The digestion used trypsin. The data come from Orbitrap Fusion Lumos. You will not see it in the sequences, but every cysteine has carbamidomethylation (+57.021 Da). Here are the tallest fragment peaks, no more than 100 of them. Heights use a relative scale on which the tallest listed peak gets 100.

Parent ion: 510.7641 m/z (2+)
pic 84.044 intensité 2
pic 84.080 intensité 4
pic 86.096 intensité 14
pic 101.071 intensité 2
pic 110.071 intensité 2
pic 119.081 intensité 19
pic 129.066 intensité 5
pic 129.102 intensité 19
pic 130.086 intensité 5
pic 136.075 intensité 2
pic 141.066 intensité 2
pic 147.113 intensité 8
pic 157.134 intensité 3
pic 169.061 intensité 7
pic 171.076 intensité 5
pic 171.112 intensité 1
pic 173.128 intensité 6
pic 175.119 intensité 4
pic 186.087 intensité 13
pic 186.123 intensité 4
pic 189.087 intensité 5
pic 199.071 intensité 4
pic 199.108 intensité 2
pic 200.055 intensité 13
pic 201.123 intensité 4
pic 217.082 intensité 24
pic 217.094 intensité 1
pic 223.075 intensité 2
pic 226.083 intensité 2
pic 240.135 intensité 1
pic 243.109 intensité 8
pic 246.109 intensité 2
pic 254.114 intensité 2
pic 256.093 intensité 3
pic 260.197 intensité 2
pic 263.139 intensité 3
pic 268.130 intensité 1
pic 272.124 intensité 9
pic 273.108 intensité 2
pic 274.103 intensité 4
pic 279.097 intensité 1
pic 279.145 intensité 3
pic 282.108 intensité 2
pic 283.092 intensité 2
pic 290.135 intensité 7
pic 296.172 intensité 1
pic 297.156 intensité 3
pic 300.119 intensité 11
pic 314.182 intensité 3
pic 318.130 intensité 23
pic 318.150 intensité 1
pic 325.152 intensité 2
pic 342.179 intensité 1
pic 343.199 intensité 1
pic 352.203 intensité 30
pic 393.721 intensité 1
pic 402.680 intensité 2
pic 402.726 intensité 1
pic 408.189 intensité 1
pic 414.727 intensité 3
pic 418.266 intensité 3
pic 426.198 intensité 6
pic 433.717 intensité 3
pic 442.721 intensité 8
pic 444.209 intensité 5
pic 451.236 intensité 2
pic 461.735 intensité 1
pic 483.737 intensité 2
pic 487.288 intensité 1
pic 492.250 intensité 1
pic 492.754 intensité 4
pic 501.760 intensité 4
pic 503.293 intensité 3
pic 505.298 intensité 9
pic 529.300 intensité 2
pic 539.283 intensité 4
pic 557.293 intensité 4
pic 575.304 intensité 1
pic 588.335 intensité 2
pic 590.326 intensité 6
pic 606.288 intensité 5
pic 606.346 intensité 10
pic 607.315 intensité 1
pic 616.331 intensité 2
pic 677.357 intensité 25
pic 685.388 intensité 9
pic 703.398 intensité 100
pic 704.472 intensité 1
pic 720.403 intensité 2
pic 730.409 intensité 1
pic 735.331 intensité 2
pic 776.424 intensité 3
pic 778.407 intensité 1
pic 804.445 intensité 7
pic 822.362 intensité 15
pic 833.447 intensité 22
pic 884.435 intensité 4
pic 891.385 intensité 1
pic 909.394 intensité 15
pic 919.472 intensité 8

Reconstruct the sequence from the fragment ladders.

Precursor record: m/z 510.7641 | charge 2+ | neutral mass 1019.514 Da.

y fragments, read from the C-terminus, starting with one water and one proton (19.018):
y1 147.113: +128.095 = K
y2 260.197: +113.084 = L/I
y4 418.266: +158.069 = a gap consistent with A + S, or G + T
y5 505.298: +87.032 = S
y6 606.346: +101.048 = T
y7 703.398: +97.052 = P
y8 804.445: +101.047 = T
y9 919.472: +115.027 = D
Mass difference, last y ion to MH+: 101.05 = T

b ions: N-terminus first, starting mass one proton (1.007):
b2 217.082: +216.075 = a gap consistent with D + T, or E + S
b3 318.130: +101.048 = T

Result: TDTPTS[158.069]LK, incomplete where a mass is shown. L is written for L/I.

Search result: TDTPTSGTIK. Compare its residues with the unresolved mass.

The gap of 158.069 is GT, calculated 158.069.
The whole peptide comes to 1019.514 Da, against 1019.514 measured.

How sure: confident
Annotation:
- K-NH3 immonium, 84.080
- L/I immonium, 86.096
- y1-H2O, 129.102
- y1-NH3, 130.086
- y1, 147.113
- internal TP-CO, 171.112
- a2, 189.087
- b2-H2O, 199.071
- internal TP, 199.108
- b2, 217.082
- internal TSG, 246.109
- y2, 260.197
- a3, 290.135
- b3-H2O, 300.119
- b3, 318.130
- y7-H2O²⁺, 343.199
- y7²⁺, 352.203
- y8-H2O²⁺, 393.721
- y8²⁺, 402.726
- y4, 418.266
- internal PTSGT, 444.209
- y9-H2O²⁺, 451.236
- y5-H2O, 487.288
- prec-H2O²⁺, 501.760
- y5, 505.298
- internal PTSGTI, 557.293
- y6-H2O, 588.335
- y6, 606.346
- y7-H2O, 685.388
- y7, 703.398
- y8, 804.445
- y9, 919.472
Probably mixed in: GQGVSSSQIR (2+), giving y1 175.119, b2 186.087, b3 243.109, b4 342.179, y4 503.293, y5 590.326, y6 677.357, y7 776.424, y8 833.447